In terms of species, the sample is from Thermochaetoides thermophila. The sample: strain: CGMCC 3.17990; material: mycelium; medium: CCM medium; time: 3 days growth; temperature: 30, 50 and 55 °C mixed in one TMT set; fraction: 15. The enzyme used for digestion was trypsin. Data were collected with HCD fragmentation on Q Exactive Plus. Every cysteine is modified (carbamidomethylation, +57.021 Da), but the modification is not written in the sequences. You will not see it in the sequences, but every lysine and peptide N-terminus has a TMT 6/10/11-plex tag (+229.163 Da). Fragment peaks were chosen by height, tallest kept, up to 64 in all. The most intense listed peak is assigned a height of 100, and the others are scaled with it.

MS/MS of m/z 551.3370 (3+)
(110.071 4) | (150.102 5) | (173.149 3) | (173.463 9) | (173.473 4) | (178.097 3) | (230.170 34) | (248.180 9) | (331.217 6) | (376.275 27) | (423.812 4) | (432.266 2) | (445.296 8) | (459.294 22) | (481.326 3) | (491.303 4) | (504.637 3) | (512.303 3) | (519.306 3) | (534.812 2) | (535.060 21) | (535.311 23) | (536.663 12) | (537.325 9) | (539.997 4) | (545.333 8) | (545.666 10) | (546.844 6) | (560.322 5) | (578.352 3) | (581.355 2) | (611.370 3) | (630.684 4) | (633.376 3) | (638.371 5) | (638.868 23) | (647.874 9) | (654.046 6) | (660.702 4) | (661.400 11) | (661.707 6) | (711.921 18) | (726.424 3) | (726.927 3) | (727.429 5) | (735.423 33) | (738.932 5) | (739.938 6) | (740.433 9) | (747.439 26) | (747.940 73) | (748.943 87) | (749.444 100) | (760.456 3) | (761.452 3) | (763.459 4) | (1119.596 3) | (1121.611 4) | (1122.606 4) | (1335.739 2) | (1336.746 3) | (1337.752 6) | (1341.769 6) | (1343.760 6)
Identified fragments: 376.275 y1, 491.303 y2, 638.371 y3, 735.423 y4, 546.844 y5^2, 661.400 y7^2, 331.217 b1, 432.266 b2, 560.322 b3, 459.294 b4^2, 581.355 b6^2, 638.868 b7^2, 545.333 prec-H2O^3, 545.666 prec-NH3^3, 230.170 intact tag
Leading candidate: TTQKPFDK
Match probability: 99%
Mods: only the fixed ones
Calculated monoisotopic mass: 1650.9913 Da
Precursor error: -1.3 ppm
Matched intensity: 26%
Bonds covered: 7 of 7
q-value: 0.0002
Protein match: Replication protein A subunit (CTHT_0051760, G0SDH1)
Observed mass: 1650.989 Da
Order not shown by the fragments: none